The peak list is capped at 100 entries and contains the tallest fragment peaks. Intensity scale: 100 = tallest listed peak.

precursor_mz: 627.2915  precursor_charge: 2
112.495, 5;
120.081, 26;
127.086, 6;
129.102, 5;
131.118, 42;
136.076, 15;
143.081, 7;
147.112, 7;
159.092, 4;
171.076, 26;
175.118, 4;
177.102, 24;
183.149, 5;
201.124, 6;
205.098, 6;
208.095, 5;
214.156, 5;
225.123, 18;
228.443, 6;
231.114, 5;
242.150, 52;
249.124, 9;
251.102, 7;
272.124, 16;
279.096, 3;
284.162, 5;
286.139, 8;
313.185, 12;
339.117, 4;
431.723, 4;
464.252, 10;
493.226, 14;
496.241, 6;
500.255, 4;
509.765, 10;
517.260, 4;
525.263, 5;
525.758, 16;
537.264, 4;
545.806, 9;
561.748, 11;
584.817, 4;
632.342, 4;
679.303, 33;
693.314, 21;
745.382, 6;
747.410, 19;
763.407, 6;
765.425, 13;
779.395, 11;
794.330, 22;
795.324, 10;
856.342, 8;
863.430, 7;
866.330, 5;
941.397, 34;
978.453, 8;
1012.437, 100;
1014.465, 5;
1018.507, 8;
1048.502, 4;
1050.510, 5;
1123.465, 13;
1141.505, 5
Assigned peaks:
- 147.112: y1
- 493.226: y5
- 679.303: y6
- 794.330: y7
- 941.397: y8
- 1012.437: y9
- 242.150: b2
- 313.185: b3
- 129.102: y1-H2O
- 1123.465: y10-NH3
- 561.748: y10-H2O 2+
- 225.123: b2-NH3
- 214.156: a2
- 120.081: imm. F
- 159.092: imm. W
Match: LQAFDWGSSDK [0.99]
Formula: C56H80N14O19 | Precursor error: -3.2 ppm | Intensity explained: 45% | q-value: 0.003 | Protein: Lysosomal acid lipase/cholesteryl ester hydrolase (Lipa, Q64194) | Protein positions: 303-313 | Species: Rattus norvegicus | Precursor neutral mass: 1252.568 Da | Residues the ladder does not order: L1-Q2, G7-D10

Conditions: The sample is from Rattus norvegicus. Recorded for this sample: material: decellularized polycaprolactone fiber reinforced biotube. The protease used was trypsin. Which instrument and fragmentation? Orbitrap Fusion and HCD.